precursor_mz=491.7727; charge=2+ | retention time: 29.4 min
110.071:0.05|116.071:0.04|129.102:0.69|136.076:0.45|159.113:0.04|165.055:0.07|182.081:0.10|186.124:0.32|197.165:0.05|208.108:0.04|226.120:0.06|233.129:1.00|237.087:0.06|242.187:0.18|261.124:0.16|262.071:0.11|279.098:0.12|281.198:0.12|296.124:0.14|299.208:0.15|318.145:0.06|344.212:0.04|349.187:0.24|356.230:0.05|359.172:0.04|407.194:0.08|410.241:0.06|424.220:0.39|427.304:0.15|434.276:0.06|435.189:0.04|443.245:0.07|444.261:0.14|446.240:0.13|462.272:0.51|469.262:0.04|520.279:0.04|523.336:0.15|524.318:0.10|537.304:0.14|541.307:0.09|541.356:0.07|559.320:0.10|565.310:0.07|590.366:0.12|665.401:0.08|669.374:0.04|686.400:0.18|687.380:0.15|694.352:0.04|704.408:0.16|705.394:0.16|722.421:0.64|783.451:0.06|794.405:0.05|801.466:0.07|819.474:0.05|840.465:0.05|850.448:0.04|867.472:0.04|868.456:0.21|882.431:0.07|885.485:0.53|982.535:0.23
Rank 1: PYGKIKNY
Conf.: high, 99%
Mods: none | Chemical formula: C47H71N11O12 | Monoisotopic mass: 981.5284 Da | Precursor mass error: +2.5 ppm | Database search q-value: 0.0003
Labelled peaks:
y(1): 182.081
y(2): 296.124
y(3): 424.220
y(4): 537.304
y(5): 665.401
y(6): 722.421
y(7): 885.485
y(7)(2+): 443.245
b(2): 261.124
b(3): 318.145
b(4): 446.240
b(5): 559.320
b(6)(2+): 344.212
b(7): 801.466
y(2)-NH3: 279.098
y(3)-NH3: 407.194
y(4)-NH3: 520.279
y(6)-NH3: 705.394
y(7)-NH3: 868.456
b(7)-H2O: 783.451
a(2): 233.129
p: 982.535
int GK: 186.124
int KI: 242.187
int GKI: 299.208
int YGK: 349.187
int IKN: 356.230
int GKIK: 427.304
int YGKI: 462.272
immonium Y: 136.076

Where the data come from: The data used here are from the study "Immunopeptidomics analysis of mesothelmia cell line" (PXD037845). Species sampled: Homo sapiens. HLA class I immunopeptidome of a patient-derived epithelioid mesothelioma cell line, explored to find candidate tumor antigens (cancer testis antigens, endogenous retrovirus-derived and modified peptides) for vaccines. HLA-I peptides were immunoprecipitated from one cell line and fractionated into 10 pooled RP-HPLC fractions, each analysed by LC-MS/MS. Measurement was carried out with no protease digestion. Data were collected on Orbitrap Fusion.